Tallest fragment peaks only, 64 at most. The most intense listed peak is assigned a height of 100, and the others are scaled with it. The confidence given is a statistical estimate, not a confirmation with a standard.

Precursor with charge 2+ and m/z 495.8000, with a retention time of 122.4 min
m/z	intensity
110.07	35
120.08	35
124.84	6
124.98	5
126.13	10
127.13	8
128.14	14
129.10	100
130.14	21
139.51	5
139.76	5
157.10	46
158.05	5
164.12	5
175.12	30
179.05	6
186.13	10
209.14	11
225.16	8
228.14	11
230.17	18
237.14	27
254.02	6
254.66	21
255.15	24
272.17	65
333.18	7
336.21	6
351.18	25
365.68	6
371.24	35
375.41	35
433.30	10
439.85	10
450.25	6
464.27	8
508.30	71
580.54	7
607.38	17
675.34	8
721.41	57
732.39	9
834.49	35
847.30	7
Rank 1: (carb)-ILNVHVPR
Confidence: 99%
Mods: carbamylation on the N-terminus
Formula: C44H75N15O11
Calculated monoisotopic mass: 989.5770 Da
Intensity explained: 59%
Cleavages seen: 6 of 7
Protein: BPI fold-containing family B member 2 (BPIFB2, Q8N4F0)
Residues: 71-78
Species: Homo sapiens
Order not fixed by the main ion series: N3-V4
Peaks accounted for: 110.07 immonium H; 129.10 a_1; 157.10 b_1; 175.12 y_1; 228.14 internal-LN; 254.66 y_4++; 255.15 y_2-NH3; 272.17 y_2; 371.24 y_3; 508.30 y_4; 721.41 y_6; 834.49 y_7

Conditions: Source species: Homo sapiens. Recorded for this sample: material: induced sputum supernatant. Proteolysis: trypsin. Which fragmentation method? HCD.